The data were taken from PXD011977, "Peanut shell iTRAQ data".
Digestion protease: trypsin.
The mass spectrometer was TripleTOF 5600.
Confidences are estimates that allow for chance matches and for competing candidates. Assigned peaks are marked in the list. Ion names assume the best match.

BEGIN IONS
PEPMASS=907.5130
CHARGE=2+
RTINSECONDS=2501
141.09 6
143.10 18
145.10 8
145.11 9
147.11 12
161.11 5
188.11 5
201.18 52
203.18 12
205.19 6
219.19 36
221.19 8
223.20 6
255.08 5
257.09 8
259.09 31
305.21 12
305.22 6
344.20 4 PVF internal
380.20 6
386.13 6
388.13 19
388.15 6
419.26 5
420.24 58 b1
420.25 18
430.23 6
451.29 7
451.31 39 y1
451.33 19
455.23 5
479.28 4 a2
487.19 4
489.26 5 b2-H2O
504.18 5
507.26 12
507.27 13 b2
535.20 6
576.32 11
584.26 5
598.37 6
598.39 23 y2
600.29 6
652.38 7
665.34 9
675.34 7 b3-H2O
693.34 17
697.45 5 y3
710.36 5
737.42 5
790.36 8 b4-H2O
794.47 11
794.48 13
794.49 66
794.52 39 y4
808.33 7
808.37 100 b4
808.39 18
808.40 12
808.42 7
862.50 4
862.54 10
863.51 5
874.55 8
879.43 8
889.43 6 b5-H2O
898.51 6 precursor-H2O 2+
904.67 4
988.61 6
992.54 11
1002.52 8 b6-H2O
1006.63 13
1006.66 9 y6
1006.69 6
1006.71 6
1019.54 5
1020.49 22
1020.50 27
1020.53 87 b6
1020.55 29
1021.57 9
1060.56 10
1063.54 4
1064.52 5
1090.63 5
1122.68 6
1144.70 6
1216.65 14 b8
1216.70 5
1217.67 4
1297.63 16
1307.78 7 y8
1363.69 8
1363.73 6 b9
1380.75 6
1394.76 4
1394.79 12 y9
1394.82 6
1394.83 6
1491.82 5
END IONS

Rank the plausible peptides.
#1 (+304.21)-DSWDVLPVFK(+304.21) (almost certain, 99%)

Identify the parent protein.
phosphoribosylformylglycinamidine cyclo-ligase (Ahy_B03g063715, A0A444ZXS9), residues 337 to 346; number of other genes with the same peptide: 1.

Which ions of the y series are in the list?
y1, y2, y3, y4, y6, y8 and y9.